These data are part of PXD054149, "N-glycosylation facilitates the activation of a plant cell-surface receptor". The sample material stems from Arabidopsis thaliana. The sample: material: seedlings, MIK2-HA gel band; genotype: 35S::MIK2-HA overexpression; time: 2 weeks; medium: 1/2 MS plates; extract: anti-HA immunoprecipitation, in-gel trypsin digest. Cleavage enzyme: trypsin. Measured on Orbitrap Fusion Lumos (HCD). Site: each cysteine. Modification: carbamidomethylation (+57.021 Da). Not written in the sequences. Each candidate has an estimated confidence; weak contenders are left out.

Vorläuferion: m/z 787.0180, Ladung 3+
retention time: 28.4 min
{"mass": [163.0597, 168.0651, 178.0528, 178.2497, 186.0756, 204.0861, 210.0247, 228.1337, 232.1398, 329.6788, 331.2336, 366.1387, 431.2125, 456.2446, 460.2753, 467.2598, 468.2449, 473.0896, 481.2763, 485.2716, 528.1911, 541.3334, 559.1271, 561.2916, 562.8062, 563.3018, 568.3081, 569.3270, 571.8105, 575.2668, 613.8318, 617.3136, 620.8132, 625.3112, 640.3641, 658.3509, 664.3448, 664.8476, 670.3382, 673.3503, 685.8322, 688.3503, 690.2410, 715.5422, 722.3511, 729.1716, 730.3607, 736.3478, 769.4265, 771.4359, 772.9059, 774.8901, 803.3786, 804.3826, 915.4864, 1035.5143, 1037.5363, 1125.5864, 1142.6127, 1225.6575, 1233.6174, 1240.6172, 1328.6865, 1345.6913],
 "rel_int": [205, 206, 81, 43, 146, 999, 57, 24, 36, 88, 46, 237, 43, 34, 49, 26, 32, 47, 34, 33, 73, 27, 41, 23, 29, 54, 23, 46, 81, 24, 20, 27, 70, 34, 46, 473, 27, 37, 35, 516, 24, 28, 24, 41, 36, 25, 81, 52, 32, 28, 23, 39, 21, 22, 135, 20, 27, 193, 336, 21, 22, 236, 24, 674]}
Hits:
- LN[+1216.4229]GSIPSEIGR | fairly confident, 90%
Mods: an N-glycan of composition HexNAc2Hex5 on N2
Intensity explained: 66%
Backbone bonds with an ion: 4 of 10
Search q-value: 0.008
Residues the ladder does not order: L1-N2, G3-S4, P6-I9, G10-R11
Explained peaks: 168.0651 -> HexNAc-2H2O oxonium, 186.0756 -> HexNAc-H2O oxonium, 204.0861 -> HexNAc oxonium, 228.1337 -> b2+, 232.1398 -> y2+, 329.6788 -> y6++, 366.1387 -> HexHexNAc oxonium, 467.2598 -> b5-H2O+, 468.2449 -> b5-NH3+, 485.2716 -> b5+, 528.1911 -> Hex2HexNAc oxonium, 571.8105 -> Y0++, 658.3509 -> y6+, 673.3503 -> Y1++, 771.4359 -> y7+, 774.8901 -> Y2++, 915.4864 -> y9+, 1142.6127 -> Y0+, 1345.6913 -> Y1+